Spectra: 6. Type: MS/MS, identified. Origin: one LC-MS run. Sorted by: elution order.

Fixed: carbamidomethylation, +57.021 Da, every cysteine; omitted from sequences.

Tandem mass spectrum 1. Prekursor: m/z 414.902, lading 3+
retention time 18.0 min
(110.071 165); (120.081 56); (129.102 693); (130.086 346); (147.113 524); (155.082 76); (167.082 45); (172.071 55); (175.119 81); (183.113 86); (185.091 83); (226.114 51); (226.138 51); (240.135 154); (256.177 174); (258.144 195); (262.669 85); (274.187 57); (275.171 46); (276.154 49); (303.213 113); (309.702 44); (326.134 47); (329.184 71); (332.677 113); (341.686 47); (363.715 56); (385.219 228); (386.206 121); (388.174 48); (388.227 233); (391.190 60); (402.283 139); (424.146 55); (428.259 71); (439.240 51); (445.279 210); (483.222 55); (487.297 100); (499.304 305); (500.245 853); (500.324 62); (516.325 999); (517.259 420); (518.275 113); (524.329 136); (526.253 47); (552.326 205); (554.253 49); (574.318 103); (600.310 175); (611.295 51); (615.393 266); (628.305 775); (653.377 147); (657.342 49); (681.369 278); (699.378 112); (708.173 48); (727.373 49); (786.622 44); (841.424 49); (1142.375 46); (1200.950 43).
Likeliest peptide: RVEDQVNVRK [secure, 99%]
Formula: C51H91N19O17 | Explained intensity: 58% | Protein: Spectrin beta chain, erythrocytic (SPTB, P11277) | Residues: 1423-1432 | Organism: Homo sapiens
Identified fragments:
ion	m/z
y_1	147.113
y_2	303.213
y_3	402.283
y_4	516.325
y_5	615.393
b_2	256.177
b_3	385.219
b_4	500.245
b_5	628.305
b_6	727.373
b_7	841.424
y_1-H2O	129.102
y_1-NH3	130.086
y_4-NH3	499.304
y_6-NH3²⁺	363.715
b_2-NH3²⁺	120.081
b_4-NH3	483.222
a_5	600.310
a_6	699.378

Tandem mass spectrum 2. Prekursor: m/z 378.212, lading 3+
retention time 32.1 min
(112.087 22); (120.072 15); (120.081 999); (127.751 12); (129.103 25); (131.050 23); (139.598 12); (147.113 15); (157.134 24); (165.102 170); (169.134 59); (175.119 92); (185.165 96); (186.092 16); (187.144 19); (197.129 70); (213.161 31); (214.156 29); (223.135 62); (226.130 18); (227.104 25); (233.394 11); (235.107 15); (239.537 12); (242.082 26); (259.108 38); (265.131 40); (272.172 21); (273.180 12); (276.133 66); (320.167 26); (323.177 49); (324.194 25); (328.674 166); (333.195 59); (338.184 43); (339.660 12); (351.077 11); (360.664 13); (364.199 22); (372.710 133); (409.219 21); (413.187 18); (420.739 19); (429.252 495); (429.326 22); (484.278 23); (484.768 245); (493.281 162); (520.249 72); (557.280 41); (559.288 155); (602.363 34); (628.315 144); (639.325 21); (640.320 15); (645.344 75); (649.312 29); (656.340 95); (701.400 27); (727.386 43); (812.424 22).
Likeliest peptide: FQLVAENRR [secure, 99%]
Formula: C49H81N17O14 | Explained intensity: 65% | Protein: Inter-alpha-trypsin inhibitor heavy chain H2 (ITIH2, P19823) | Residues: 43-51 | Organism: Homo sapiens
Identified fragments:
ion	m/z
y_1	175.119
y_3²⁺	223.135
y_5	645.344
y_5²⁺	323.177
y_6²⁺	372.710
y_7²⁺	429.252
y_8²⁺	493.281
b_2	276.133
y_4-NH3	557.280
y_5-NH3	628.315
y_6-NH3	727.386
y_6-NH3²⁺	364.199
y_7-NH3²⁺	420.739
y_8-H2O²⁺	484.278
y_8-NH3²⁺	484.768
b_2-NH3	259.108
internal LV-CO	185.165
internal LV	213.161
imm. R-NH3	112.087
imm. F	120.081

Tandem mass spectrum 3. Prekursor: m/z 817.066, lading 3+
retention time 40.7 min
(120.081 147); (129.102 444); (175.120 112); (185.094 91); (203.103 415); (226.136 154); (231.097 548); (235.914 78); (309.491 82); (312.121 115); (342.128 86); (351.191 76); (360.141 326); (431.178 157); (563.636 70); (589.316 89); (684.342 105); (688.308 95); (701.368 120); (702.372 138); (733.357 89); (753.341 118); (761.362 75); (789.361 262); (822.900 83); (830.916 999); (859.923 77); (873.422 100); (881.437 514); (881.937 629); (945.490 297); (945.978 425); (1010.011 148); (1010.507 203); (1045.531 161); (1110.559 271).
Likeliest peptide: TEEAEKTPVGSCFLAQPESGRR [probable, 90%]
Formula: C102H165N31O37S | Explained intensity: 68% | Protein: Integrin alpha-IIb (ITGA2B, P08514) | Residues: 150-171 | Organism: Homo sapiens
Identified fragments:
ion	m/z
y_1	175.120
y_6	701.368
y_6²⁺	351.191
y_15²⁺	830.916
y_16²⁺	881.437
y_17²⁺	945.490
y_18²⁺	1010.011
y_19²⁺	1045.531
b_2	231.097
b_3	360.141
b_4	431.178
b_6	688.308
b_7	789.361
y_6-NH3	684.342
b_3-H2O	342.128
a_2	203.103
imm. F	120.081
y_16²⁺+i	881.937
y_18²⁺+i	1010.507

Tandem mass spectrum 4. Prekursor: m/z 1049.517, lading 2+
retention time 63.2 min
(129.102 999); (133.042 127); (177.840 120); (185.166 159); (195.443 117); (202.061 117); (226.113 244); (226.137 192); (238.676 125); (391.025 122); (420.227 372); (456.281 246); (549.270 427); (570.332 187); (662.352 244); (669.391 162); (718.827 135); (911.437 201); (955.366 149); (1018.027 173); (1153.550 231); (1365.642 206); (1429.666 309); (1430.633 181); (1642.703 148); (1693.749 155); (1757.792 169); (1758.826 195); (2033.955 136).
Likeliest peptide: VLKDNVEM(+15.99)DTFQIECLK [secure, 99%]
Formula: C90H148N22O31S2 | Explained intensity: 56% | Protein: Mannan-binding lectin serine protease 1 (MASP1, P48740) | Residues: 335-351 | Organism: Homo sapiens
Identified fragments:
ion	m/z
y_3	420.227
y_4	549.270
y_5	662.352
y_9	1153.550
y_14	1757.792
b_4	456.281
b_5	570.332
b_6	669.391
y_1-H2O	129.102
y_11-CH4SO	1365.642
a_2	185.166
imm. C(cam)	133.042

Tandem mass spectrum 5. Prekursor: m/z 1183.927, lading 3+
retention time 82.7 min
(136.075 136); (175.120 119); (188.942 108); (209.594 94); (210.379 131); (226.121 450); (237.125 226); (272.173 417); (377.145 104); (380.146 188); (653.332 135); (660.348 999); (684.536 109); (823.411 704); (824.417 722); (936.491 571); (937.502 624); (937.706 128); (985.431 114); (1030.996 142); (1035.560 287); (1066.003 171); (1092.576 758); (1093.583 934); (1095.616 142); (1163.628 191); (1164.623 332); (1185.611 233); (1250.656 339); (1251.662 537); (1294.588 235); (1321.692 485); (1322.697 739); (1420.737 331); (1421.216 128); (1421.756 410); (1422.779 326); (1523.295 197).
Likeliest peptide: TYDQGFVYYRPAGGGVGAGAAAVASAGVIYPYQPR [probable, 90%]
Formula: C163H237N43O47 | Explained intensity: 71% | Protein: Lysyl oxidase homolog 1 (LOXL1, Q08397) | Residues: 197-231 | Organism: Homo sapiens
Identified fragments:
ion	m/z
y_1	175.120
y_2	272.173
y_5	660.348
y_6	823.411
y_7	936.491
y_8	1035.560
y_9	1092.576
y_10	1163.628
y_11	1250.656
y_12	1321.692
y_13	1420.737
b_3	380.146
a_2	237.125
internal QP	226.121
imm. Y	136.075
y_6+i	824.417
y_7+i	937.502
y_9+i	1093.583
y_12+i	1322.697

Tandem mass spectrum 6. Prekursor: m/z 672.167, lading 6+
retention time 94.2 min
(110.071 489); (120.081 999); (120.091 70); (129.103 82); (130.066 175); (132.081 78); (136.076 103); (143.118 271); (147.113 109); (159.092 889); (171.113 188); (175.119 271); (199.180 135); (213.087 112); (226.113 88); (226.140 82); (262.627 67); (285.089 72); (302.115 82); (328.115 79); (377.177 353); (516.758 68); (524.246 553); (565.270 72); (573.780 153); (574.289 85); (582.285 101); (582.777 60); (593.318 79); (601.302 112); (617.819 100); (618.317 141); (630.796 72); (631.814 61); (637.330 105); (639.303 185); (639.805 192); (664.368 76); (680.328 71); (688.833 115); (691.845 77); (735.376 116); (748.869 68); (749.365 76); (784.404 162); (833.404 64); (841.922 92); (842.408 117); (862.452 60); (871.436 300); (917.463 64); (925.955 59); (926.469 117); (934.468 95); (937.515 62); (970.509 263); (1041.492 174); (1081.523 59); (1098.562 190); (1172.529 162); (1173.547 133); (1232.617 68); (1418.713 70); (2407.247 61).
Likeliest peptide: NPQTHLKDPDMVWDFWSLRPESLHQVSFLFSDR [probable, 90%]
Formula: C184H267N49O52S | Explained intensity: 65%
Identified fragments:
ion	m/z
y_1	175.119
y_3	377.177
y_4	524.246
y_4²⁺	262.627
y_5	637.330
y_6	784.404
y_7	871.436
y_8	970.509
y_9	1098.562
y_10²⁺	618.317
y_18³⁺	735.376
b_8	934.468
b_10²⁺	573.780
b_11²⁺	639.303
b_12²⁺	688.833
b_20²⁺	1232.617
y_9-NH3	1081.523
y_12-NH3	1418.713
b_8-NH3	917.463
b_10-NH3²⁺	565.270
b_11-NH3²⁺	630.796
b_12-NH3²⁺	680.328
internal DP	213.087
internal WD	302.115
internal DPD	328.115
imm. H	110.071
imm. F	120.081
imm. W	159.092
b_11²⁺+i	639.805
Likely also present: AVMDDFAAFVEK [z=2] - y_1 147.113, b_2 171.113, y_6 664.368, y_8 926.469, y_9 1041.492, y_10 1172.529

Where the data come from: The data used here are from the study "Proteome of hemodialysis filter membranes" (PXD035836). Taxonomy: Homo sapiens. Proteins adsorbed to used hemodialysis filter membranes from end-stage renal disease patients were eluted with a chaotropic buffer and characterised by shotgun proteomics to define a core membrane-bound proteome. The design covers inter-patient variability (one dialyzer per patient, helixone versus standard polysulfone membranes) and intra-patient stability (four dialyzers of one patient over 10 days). Recorded for this sample: material: hemodialysis membrane eluate; clinical group: end stage renal disease; treatment: hemodialysis; extract: chaotropic buffer elution; time: day 5; method: Orbitrap Exploris 480 with FAIMS. Proteolytic enzyme: trypsin. Fragmentation method: HCD.